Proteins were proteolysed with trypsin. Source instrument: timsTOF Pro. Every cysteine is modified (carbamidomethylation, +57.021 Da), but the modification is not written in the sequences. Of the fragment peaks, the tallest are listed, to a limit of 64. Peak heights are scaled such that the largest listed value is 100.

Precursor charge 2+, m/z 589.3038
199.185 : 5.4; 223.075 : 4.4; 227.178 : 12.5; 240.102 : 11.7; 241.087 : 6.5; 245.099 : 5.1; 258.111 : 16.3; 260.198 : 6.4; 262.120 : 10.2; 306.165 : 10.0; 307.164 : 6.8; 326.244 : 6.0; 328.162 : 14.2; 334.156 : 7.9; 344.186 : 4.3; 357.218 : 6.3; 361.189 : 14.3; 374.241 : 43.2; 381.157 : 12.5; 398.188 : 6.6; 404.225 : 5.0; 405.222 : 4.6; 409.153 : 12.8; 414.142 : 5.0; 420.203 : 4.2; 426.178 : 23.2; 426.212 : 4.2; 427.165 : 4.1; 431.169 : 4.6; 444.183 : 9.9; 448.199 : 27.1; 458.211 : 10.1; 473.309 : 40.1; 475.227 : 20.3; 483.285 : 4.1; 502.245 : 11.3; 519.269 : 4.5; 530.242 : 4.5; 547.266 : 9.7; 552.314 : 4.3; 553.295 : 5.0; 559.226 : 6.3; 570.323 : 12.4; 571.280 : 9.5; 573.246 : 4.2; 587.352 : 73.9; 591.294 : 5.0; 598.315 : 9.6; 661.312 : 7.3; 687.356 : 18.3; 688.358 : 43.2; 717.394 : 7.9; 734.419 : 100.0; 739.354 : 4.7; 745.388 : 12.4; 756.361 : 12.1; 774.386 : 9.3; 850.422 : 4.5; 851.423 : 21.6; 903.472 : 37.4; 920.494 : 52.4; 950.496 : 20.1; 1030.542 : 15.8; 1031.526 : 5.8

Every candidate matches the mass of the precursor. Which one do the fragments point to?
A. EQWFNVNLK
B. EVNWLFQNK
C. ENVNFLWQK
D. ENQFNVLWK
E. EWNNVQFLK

EQWFNVNLK, listed as A. Matched ions (b and y): 8 for A, 0 for B, 0 for C, 0 for D and 1 for E.

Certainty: 0.99
Annotation:
* 240.10 = b2-H2O
* 258.11 = b2
* 260.20 = y2
* 262.12 = internal FN
* 328.16 = internal NVN
* 334.16 = internal WF
* 357.22 = y3-NH3
* 361.19 = internal FNV
* 374.24 = y3
* 426.18 = b3-H2O
* 427.17 = b3-NH3
* 444.18 = b3
* 448.20 = internal WFN
* 473.31 = y4
* 475.23 = internal FNVN
* 547.27 = internal WFNV
* 570.32 = y5-NH3
* 573.25 = b4-H2O
* 587.35 = y5
* 717.39 = y6-NH3
* 734.42 = y6
* 903.47 = y7-NH3
* 920.49 = y7
* 1031.53 = y8-NH3